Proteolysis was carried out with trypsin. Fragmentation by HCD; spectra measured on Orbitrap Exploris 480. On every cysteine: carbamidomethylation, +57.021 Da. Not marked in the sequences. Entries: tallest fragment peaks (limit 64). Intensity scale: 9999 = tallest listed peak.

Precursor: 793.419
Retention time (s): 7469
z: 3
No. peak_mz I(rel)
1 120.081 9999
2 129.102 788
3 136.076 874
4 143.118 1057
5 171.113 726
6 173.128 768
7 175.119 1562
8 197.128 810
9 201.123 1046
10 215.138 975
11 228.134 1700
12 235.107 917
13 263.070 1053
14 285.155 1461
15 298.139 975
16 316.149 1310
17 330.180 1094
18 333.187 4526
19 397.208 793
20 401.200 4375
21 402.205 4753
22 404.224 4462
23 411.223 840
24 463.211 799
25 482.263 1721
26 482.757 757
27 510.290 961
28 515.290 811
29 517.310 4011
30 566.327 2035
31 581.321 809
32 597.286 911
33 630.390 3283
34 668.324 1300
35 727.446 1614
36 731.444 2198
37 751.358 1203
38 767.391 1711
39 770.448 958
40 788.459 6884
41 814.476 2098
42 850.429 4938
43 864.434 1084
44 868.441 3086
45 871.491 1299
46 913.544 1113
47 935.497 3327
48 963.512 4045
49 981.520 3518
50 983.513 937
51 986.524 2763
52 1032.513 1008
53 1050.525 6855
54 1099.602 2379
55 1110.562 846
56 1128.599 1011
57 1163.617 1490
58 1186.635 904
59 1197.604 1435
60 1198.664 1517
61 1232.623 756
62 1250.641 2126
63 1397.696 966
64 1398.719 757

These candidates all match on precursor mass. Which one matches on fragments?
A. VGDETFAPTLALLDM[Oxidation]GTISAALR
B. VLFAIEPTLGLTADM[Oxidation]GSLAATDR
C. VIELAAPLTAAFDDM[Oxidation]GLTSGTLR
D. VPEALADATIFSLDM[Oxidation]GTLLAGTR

(D)
Ion matches (b and y): 8 for A, 3 for B, 1 for C and 20 for D.

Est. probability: 0.90
Annotated peaks: 175.119 y_1, 333.187 y_3, 404.224 y_4, 517.310 y_5, 630.390 y_6, 731.444 y_7, 788.459 y_8, 935.497 y_9, 1050.525 y_10, 1163.617 y_11, 1250.641 y_12, 1397.696 y_13, 197.128 b_2, 397.208 b_4, 510.290 b_5, 581.321 b_6, 767.391 b_8, 868.441 b_9, 981.520 b_10, 1128.599 b_11, 770.448 y_8-18, 986.524 y_10-64, 1032.513 y_10-18, 1099.602 y_11-64, 1186.635 y_12-64, 1232.623 y_12-18, 850.429 b_9-18, 963.512 b_10-18, 1197.604 b_12-18, 173.128 int(SL-28), 201.123 int(SL), 215.138 int(TI), 235.107 int(FS), 263.070 int(DM[Oxidation]), 298.139 int(PEA), 316.149 int(SLD), 401.200 int(DATI), 411.223 int(PEAL), 482.263 int(PEALA), 597.286 int(PEALAD), 120.081 F immonium